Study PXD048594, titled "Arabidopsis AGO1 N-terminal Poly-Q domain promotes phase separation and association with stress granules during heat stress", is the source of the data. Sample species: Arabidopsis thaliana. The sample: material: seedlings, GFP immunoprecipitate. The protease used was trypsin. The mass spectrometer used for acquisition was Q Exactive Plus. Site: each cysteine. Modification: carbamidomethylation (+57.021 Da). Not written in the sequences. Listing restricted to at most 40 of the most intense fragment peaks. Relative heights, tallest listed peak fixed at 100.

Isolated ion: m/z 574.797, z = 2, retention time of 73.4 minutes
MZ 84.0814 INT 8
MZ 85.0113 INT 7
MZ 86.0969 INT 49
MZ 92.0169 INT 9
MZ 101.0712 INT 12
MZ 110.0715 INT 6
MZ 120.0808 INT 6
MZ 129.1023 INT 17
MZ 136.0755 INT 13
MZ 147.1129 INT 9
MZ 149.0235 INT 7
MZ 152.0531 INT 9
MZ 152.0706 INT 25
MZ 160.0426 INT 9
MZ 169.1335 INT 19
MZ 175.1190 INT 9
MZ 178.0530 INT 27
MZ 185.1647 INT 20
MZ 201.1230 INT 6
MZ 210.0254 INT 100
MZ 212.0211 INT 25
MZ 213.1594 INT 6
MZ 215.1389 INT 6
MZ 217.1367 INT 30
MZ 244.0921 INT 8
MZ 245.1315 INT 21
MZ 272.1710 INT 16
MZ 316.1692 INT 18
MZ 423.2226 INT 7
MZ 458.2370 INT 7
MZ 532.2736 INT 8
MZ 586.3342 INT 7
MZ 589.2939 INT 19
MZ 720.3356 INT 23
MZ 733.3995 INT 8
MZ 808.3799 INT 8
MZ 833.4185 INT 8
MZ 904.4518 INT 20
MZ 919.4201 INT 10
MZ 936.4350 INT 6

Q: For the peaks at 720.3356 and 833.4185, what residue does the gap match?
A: The two peaks differ by 113.0829; this matches leucine or isoleucine (L/I), residue mass 113.0841.

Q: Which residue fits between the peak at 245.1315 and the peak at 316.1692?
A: The two peaks differ by 71.0377; this matches alanine (A), residue mass 71.0371.

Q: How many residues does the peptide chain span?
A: The peptide has 12 residues.

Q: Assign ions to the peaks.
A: {"y_1 +K": 147.1129, "y_6": 532.2736, "y_7 +G": 589.2939, "y_8 +M": 720.3356, "y_9 +I": 833.4185, "y_10 +A": 904.4518, "b_2 +IM": 245.1315, "b_3 +A": 316.1692, "y_1-H2O": 129.1023, "a_2": 217.1367, "K-NH3 immonium": 84.0814, "L/I immonium": 86.0969}

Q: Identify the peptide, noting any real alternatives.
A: IMAIMGPSGSGK
Conf.: 99%

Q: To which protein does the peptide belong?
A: ABC transporter G family member 12 (ABCG12, Q9C8K2), residues 57 to 68 (other genes whose proteins hold it: 2).